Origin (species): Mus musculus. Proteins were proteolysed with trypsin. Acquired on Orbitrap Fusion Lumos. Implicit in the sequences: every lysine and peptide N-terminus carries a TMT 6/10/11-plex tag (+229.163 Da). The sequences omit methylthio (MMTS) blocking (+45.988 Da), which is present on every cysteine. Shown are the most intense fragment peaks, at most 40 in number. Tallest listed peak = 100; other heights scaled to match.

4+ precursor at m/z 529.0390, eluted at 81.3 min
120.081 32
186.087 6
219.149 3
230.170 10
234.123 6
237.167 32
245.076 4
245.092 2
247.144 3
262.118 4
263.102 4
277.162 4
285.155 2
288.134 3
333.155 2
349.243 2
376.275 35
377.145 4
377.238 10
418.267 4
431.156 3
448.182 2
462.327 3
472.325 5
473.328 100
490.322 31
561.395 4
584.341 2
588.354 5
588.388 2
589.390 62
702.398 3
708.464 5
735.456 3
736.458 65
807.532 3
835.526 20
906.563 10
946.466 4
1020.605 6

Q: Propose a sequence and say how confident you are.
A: FLVFVANFDENDPK, 99%

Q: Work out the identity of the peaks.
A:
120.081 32 Imm-F
186.087 6 int(AN)
219.149 3 int(VF-CO)
230.170 10 intact tag
234.123 6 int(NF-CO)
237.167 32 y2++
245.076 4 int(DE)
245.092 2 ?
247.144 3 int(VF)
262.118 4 int(NF)
263.102 4 int(FD)
277.162 4 ?
285.155 2 int(VAN)
288.134 3 ?
333.155 2 int(ANF)
349.243 2 a1
376.275 35 y1
377.145 4 int(NFD)
377.238 10 b1
418.267 4 ?
431.156 3 ?
448.182 2 int(ANFD)
462.327 3 a2
472.325 5 ?
473.328 100 y2
490.322 31 b2
561.395 4 a3
584.341 2 ?
588.354 5 y3
588.388 2 ?
589.390 62 b3
702.398 3 y4
708.464 5 a4
735.456 3 ?
736.458 65 b4
807.532 3 a5
835.526 20 b5
906.563 10 b6
946.466 4 y6
1020.605 6 b7

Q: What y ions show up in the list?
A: y1, y2, y3, y4 and y6.

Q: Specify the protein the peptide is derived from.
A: Rab GDP dissociation inhibitor alpha (Gdi1, P50396), residues 143 to 156.